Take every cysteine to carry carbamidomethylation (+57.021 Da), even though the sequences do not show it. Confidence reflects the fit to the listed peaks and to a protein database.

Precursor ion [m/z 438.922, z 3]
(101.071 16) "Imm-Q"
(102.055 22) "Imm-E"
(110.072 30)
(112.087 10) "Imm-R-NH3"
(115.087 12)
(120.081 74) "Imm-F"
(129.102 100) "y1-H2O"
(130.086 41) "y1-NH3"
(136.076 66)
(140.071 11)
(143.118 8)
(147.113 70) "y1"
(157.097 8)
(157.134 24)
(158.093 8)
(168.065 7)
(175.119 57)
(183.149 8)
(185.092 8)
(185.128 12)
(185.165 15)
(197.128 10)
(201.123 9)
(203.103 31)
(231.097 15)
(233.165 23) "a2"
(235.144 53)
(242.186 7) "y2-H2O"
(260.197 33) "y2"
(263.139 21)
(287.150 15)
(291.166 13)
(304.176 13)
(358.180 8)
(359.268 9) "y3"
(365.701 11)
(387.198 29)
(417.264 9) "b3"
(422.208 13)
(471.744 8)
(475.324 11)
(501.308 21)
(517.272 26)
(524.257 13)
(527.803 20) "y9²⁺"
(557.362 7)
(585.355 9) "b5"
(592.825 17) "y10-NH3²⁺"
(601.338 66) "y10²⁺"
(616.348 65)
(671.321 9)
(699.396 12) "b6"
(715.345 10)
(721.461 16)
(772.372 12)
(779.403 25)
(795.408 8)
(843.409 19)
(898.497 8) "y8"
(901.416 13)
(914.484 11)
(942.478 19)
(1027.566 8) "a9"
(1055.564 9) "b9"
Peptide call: LFRPANEQVIK
Chance of being right: 0.99
Mods: none
Chemical formula: C60H99N17O16
Intensity explained: 41%
Backbone bonds with an ion: 8 of 10
Organism: Moorella thermoacetica
Residues the ladder does not order: P4-A5, E7-Q8
Another precursor seems to contribute: TEALETFHPDR, 3+, precursor 439.21. Ions: y1 175.119, b2 231.097, y3 387.198, y4 524.257, y6 772.372, y7 901.416

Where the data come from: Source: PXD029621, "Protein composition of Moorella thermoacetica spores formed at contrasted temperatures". In terms of species, the sample is from Moorella thermoacetica ATCC 39073. Experimental condition: strain: ATCC 39073; material: spores; treatment: sporulation at 55 °C; medium: meat liver agar; extract: total spore protein extract. Proteolysis was carried out with trypsin. Mass spectrometer: Exactive Plus. Fragmentation method: HCD.